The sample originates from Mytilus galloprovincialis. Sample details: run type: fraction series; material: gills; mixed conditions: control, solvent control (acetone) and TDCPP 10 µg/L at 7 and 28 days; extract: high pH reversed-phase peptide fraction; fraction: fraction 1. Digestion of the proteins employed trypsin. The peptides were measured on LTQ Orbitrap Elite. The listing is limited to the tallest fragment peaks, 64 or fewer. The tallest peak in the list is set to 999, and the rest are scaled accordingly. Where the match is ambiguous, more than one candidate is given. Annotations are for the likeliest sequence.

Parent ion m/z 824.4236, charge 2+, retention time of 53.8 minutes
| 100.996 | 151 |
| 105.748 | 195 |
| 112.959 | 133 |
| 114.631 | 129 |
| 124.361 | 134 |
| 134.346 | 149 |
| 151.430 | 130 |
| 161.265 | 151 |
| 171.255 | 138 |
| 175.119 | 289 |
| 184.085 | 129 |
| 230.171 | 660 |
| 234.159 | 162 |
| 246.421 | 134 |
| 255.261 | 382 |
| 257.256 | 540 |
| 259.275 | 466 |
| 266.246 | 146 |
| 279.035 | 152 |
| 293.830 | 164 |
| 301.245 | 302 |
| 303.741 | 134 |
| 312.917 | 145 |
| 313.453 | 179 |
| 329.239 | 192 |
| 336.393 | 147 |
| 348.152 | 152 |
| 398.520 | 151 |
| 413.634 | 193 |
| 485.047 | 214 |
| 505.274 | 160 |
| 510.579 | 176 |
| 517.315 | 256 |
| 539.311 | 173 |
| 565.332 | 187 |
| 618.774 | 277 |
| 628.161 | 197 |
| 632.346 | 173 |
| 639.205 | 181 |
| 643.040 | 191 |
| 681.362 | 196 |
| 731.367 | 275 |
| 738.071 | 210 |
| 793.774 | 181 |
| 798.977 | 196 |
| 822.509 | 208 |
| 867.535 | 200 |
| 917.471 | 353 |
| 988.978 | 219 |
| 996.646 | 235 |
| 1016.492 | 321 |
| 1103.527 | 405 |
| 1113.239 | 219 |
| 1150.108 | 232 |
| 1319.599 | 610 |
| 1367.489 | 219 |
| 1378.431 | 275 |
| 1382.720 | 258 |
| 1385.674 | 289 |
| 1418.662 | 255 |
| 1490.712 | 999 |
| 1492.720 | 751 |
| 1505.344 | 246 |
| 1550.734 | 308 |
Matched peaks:
y1 175.12
y4 505.27
y6 731.37
y9 1016.49
y10 1103.53
y12 1319.60
b1 329.24
b4 632.35
b7 917.47
a1 301.25
a3 517.32
tag ion 230.17
ID: [TMT6plex]-VSESPSTPETTQR
Chance of being right: 99%
Lower-ranked matches: nothing close
Theoretical neutral mass: 1646.8314 Da | Error: +0.7 ppm | Bonds covered: 6 of 12 | Neutral mass: 1646.833 Da